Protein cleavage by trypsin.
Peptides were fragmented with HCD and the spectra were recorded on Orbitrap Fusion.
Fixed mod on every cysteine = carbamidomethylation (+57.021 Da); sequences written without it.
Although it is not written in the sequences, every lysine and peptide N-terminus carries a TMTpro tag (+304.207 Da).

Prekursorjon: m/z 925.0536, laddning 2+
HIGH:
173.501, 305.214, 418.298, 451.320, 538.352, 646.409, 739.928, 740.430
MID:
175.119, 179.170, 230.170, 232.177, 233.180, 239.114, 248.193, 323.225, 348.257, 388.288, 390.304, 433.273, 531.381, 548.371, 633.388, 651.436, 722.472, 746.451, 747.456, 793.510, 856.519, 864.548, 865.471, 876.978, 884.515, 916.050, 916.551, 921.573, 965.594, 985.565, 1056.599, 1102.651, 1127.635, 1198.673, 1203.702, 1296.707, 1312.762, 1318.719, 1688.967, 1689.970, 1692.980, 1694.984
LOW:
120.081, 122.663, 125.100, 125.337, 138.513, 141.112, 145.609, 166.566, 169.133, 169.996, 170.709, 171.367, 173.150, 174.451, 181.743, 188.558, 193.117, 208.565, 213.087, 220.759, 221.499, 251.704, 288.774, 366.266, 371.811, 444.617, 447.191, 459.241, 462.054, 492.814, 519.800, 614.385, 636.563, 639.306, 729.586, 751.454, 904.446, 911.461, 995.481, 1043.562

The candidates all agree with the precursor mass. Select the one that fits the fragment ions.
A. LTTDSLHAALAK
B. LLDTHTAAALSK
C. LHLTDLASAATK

The answer is B.

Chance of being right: 0.99
Peaks accounted for:
y1 +K	451.320
y2 +S	538.352
y3 +L	651.436
y4 +A	722.472
y5 +A	793.510
y6 +A	864.548
y7 +T	965.594
y8 +H	1102.651
y9 +T	1203.702
y10 +D	1318.719
b1 +L	418.298
b2 +L	531.381
b3 +D	646.409
b4 +T	747.456
b5 +H	884.515
b6 +T	985.565
b7 +A	1056.599
b8 +A	1127.635
b9 +A	1198.673
b7-H2O^2+	519.800
a1	390.304
a5	856.519
p-H2O^2+	916.050
int(TH)	239.114
cleaved tag	305.214
p-H2O^2+ isotope	916.551